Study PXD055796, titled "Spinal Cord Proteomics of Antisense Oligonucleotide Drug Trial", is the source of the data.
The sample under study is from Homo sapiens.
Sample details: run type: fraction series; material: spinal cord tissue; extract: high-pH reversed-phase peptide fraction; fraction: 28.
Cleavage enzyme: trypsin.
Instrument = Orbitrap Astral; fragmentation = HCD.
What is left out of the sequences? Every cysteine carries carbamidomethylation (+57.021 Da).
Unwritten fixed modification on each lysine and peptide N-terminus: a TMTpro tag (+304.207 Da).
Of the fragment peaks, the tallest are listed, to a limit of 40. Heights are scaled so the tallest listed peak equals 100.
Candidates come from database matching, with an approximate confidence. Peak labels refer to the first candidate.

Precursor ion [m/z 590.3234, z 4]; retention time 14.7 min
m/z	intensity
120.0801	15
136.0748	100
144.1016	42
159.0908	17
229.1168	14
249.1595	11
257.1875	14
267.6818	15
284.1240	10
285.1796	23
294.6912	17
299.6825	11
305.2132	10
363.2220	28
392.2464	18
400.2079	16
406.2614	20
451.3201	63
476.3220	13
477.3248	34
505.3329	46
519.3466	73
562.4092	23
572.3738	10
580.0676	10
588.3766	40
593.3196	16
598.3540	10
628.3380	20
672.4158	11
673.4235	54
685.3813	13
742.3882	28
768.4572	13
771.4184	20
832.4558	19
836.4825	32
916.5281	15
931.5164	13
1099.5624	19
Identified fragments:
451.3201  y1 +K
598.3540  y2 +M(ox)
299.6825  y2++
832.4558  y4 +YA
392.2464  b1 +S
505.3329  b2 +I
673.4235  b4 +PA
836.4825  b5 +Y
267.6818  y2-CH4SO++
768.4572  y4-CH4SO
931.5164  y5-CH4SO
136.0748  imm. Y
305.2132  whole tag
Peptide matches:
1) SIPAYLAETLYYAM(ox)K | 90%
PTMs: oxidation on M14 | Calculated monoisotopic mass: 2357.2838 Da | Share of listed intensity explained: 41% | Bonds covered: 7 of 14 | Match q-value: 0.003 | Taxon: Homo sapiens | Precursor neutral mass: 2357.264 Da | Residues the ladder does not order: P3-A4, L6-Y11, Y12-A13